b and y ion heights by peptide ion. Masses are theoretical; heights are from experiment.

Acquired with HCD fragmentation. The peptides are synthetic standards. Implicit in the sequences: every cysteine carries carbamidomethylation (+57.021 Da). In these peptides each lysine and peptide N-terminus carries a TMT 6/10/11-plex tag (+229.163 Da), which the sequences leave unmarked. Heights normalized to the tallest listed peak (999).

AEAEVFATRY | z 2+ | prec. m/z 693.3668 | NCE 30
-----
182.081, 50 y1
301.207, 410 b1
338.182, 60 y2
430.250, 569 b2
439.230, 110 y3
501.287, 190 b3
510.267, 80 y4
602.830, 999 b9^2
630.330, 889 b4
657.336, 160 y5
729.398, 979 b5
756.404, 380 y6
876.466, 430 b6
885.446, 150 y7
947.504, 340 b7
956.484, 320 y8
1048.551, 60 b8
1085.526, 200 y9
-----

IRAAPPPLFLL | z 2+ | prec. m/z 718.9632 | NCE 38
-----
132.102, 10 y1
245.186, 100 y2
343.254, 10 b1
369.745, 200 b5^2
418.271, 829 b6^2
466.798, 519 b7^2
499.355, 20 b2
523.340, 999 b8^2
570.393, 20 b3
596.874, 629 b9^2
641.430, 70 b4
653.416, 110 b10^2
699.444, 40 y6
738.482, 20 b5
796.497, 20 y7
1045.672, 170 b8
1192.740, 90 b9
-----

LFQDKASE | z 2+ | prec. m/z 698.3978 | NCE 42
-----
148.060, 20 y1
235.092, 20 y2
343.254, 999 b1
490.323, 450 b2
545.837, 250 b5^2
581.355, 120 b6^2
618.381, 290 b3
624.871, 70 b7^2
663.387, 789 y4
733.408, 899 b4
778.414, 230 y5
906.473, 210 y6
1053.541, 310 y7
-----

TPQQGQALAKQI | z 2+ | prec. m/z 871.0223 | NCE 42
-----
260.160, 10 y2
331.218, 999 b1
556.329, 160 b3
617.418, 300 y3
657.391, 20 y10^2
684.388, 100 b4
688.456, 340 y4
705.917, 10 y11^2
741.409, 90 b5
801.540, 170 y5
805.475, 10 b11^2
869.468, 130 b6
872.577, 160 y6
940.505, 130 b7
1000.635, 40 y7
1053.589, 70 b8
1057.657, 100 y8
1124.626, 60 b9
1185.715, 50 y9
1313.774, 10 y10
1410.827, 70 y11
-----

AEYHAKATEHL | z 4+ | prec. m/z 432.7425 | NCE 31
-----
132.102, 190 y1
269.161, 280 y2
301.207, 100 b1
365.690, 519 b4^2
379.219, 280 y8^3
386.894, 270 b6^3
401.208, 80 b5^2
410.573, 270 b7^3
430.250, 999 b2
444.255, 220 b8^3
464.277, 300 y6^2
487.270, 859 b9^3
499.795, 899 y7^2
532.956, 270 b10^3
568.325, 190 y8^2
579.837, 70 b6^2
593.313, 989 b3
615.356, 50 b7^2
665.880, 70 b8^2
730.401, 450 b9^2
-----

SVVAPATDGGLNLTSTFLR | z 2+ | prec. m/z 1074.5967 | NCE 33
-----
175.119, 100 y1
317.202, 280 b1
416.271, 599 b2
435.271, 60 y3
515.339, 889 b3
586.376, 999 b4
754.466, 60 b6
781.912, 60 y15^2
855.514, 40 b7
970.541, 230 b8
1084.584, 40 b10
1178.653, 539 y11
1293.680, 70 y12
1394.727, 60 y13
1465.765, 50 y14
1562.817, 669 y15
1633.854, 250 y16
1732.923, 60 y17
-----

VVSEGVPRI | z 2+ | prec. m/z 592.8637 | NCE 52
-----
132.102, 10 y1
271.176, 719 y5^2
288.203, 30 y2
329.239, 999 b1
385.256, 230 y3
428.307, 410 b2
484.324, 10 y4
515.339, 360 b3
541.346, 170 y5
644.382, 410 b4
670.388, 20 y6
701.403, 559 b5
757.420, 20 y7
800.472, 30 b6
856.489, 30 y8
-----

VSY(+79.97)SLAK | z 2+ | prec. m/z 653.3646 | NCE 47
-----
329.239, 999 b1
376.276, 999 y1
416.271, 529 b2
447.313, 599 y2
560.397, 190 y3
647.429, 210 y4
659.300, 140 b3
746.332, 260 b4
859.416, 140 b5
890.459, 40 y5
930.453, 70 b6
977.491, 50 y6
-----